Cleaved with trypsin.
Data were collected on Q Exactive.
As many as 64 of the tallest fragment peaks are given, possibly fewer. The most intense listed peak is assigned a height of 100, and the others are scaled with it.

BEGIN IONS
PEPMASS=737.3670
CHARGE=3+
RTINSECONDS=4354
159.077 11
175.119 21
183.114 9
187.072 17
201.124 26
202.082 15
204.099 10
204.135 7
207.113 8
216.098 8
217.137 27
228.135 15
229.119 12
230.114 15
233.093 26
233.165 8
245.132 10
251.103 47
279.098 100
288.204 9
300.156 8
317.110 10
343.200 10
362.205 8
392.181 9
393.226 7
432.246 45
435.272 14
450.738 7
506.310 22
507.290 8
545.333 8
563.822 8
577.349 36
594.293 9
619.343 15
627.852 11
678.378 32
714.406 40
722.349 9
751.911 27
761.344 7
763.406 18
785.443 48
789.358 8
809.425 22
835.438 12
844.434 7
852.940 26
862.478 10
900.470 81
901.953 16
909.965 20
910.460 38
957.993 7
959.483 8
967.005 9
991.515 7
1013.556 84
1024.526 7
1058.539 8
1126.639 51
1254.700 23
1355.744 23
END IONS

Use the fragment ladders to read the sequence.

At charge 3+, a precursor m/z of 737.3670 gives a neutral mass of 2209.079 Da.

We read the y series from the C-terminus, starting from water plus a proton (19.018):
y1 175.119: +156.101 = R
y2 288.204: +113.085 = L/I
y3 435.272: +147.068 = F
y4 506.310: +71.038 = A
y5 577.349: +71.039 = A
y6 714.406: +137.057 = H
y7 785.443: +71.037 = A
y8 900.470: +115.027 = D
y9 1013.556: +113.086 = L/I
y10 1126.639: +113.083 = L/I
y11 1254.700: +128.061 = Q
y12 1355.744: +101.044 = T
Whole peptide (MH+) minus the last y ion: 854.34 = an unassigned stretch

b ladder from the N-terminus, baseline proton = 1.007:
b2 279.098: +278.091 = a gap that fits D + Y, or F + M, or M + M(+15.99) (order open)
b3 392.181: +113.083 = L/I

The complement of y 1355.744 lies 463.17 from b 392.181: an unassigned stretch

Partial sequence: [278.091 Da]L[463.17 Da]TQLLDAHAAFLR. Mass does not tell L from I, so L stands for either.

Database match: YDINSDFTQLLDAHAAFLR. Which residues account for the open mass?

YD weighs 278.090, for the gap of 278.091.
NSDF weighs 463.170, for the gap of 463.17.
Whole peptide: calculated 2209.080 Da, measured 2209.079.

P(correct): 99%
Fragment annotation: 159.077 is internal-DA-CO | 175.119 is y1 | 187.072 is internal-DA | 201.124 is internal-DI-CO | 202.082 is internal-NS | 228.135 is internal-IN | 229.119 is internal-DI | 230.114 is internal-TQ | 251.103 is a2 | 279.098 is b2 | 288.204 is y2 | 300.156 is internal-LDA | 317.110 is internal-NSD | 343.200 is internal-TQL | 392.181 is b3 | 393.226 is y7++ | 435.272 is y3 | 450.738 is y8++ | 506.310 is y4 | 563.822 is y10++ | 577.349 is y5 | 619.343 is y11-NH3++ | 627.852 is y11++ | 678.378 is y12++ | 714.406 is y6 | 751.911 is y13++ | 785.443 is y7 | 809.425 is y14++ | 844.434 is y15-NH3++ | 852.940 is y15++ | 900.470 is y8 | 909.965 is y16++ | 910.460 is y16++ M+1 | 957.993 is y17-NH3++ | 1013.556 is y9 | 1126.639 is y10 | 1254.700 is y11 | 1355.744 is y12